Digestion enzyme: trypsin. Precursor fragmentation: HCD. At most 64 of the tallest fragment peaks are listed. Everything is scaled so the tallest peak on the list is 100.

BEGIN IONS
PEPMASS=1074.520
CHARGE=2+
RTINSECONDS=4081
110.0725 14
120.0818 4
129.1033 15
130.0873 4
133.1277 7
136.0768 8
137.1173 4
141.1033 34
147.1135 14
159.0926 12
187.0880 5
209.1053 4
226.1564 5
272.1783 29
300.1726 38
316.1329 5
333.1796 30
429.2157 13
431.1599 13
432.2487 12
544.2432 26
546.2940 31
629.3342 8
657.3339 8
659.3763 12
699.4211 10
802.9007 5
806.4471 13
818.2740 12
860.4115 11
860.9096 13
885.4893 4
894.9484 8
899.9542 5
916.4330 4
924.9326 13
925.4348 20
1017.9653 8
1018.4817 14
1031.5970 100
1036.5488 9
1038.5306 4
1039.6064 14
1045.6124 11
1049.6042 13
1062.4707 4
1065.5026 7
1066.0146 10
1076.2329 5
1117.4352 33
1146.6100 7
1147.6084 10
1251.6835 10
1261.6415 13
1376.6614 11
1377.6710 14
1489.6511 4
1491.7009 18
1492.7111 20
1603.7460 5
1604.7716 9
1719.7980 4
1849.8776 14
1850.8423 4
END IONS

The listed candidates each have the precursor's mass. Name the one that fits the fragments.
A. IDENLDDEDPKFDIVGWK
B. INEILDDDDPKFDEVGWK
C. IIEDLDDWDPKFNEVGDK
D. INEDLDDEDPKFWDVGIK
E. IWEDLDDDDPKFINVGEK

E
Totals of matched b and y ions: 2 for A, 2 for B, 2 for C, 2 for D and 23 for E.

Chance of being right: 0.99
Peak identities:
1031.5970 y(9)
300.1726 b(2)
1117.4352 b(9)
546.2940 y(5)
333.1796 y(3)
272.1783 a(2)
544.2432 b(4)
1492.7111 y(13) iso1
925.4348 y(16)++ iso1
1491.7009 y(13)
129.1033 y(1)-H2O
1377.6710 y(12) iso1
147.1135 y(1)
429.2157 b(3)
806.4471 y(7)
860.9096 y(15)++ iso1
924.9326 y(16)++
1261.6415 y(11)
431.1599 WED internal
432.2487 y(4)
659.3763 y(6)
159.0926 W immonium
860.4115 y(15)++
1376.6614 y(12)
1066.0146 precursor-NH3++
699.4211 PKFINV internal
1147.6084 y(10) iso1
1604.7716 y(14)
1017.9653 y(17)++
657.3339 b(5)
629.3342 a(5)
1146.6100 y(10)
1065.5026 precursor-H2O++
316.1329 WE internal
802.9007 y(14)++
226.1564 PK internal
120.0818 F immonium
1719.7980 y(15)
130.0873 y(1)-NH3
916.4330 y(16)-NH3++
1489.6511 b(12)